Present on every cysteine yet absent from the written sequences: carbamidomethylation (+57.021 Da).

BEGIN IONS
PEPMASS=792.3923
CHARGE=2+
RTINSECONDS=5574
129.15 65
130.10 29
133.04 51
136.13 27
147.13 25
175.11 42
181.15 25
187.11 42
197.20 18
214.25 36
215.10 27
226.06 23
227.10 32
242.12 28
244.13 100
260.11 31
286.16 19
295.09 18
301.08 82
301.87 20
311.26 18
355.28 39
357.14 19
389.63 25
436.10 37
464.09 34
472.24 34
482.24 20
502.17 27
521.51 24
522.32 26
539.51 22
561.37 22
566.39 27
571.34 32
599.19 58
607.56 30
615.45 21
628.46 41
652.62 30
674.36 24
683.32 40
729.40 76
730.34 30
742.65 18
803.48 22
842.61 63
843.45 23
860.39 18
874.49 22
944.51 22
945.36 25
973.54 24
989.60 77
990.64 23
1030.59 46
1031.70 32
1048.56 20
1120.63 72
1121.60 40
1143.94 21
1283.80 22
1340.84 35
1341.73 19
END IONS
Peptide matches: {"DQGYMFITGPDVIK": 0.99}
Precursor mass error: -0.1 ppm | Explained intensity: 47% | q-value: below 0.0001 | From protein: Propionyl-CoA carboxylase beta chain (MSMEG_6391, A0R616) | Protein positions: 186-199 | Observed mass: 1582.770 Da | Order taken from the database: D1-Q2, P10-V12
Assignments:
129.15  y1-H2O
136.13  immonium Y
147.13  y1
226.06  b2-H2O
227.10  b2-NH3
242.12  y2-H2O
244.13  b2
260.11  y2
301.08  b3
464.09  b4
571.34  y5
628.46  y6
729.40  y7
730.34  y7 M+1
842.61  y8
843.45  y8 M+1
989.60  y9
990.64  y9 M+1
1120.63  y10
1121.60  y10 M+1
1283.80  y11
1340.84  y12
1341.73  y12 M+1

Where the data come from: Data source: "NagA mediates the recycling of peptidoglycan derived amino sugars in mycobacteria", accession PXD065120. The analysed material came from Mycolicibacterium smegmatis. The sample: material: whole cells; medium: Middlebrook 7H9; time: mid-exponential phase (OD600 0.8); genotype: nagA deletion mutant. Proteolytic enzyme: trypsin. The instrument in this experiment was Orbitrap Fusion. Expect fragment mass errors of up to 0.5 m/z.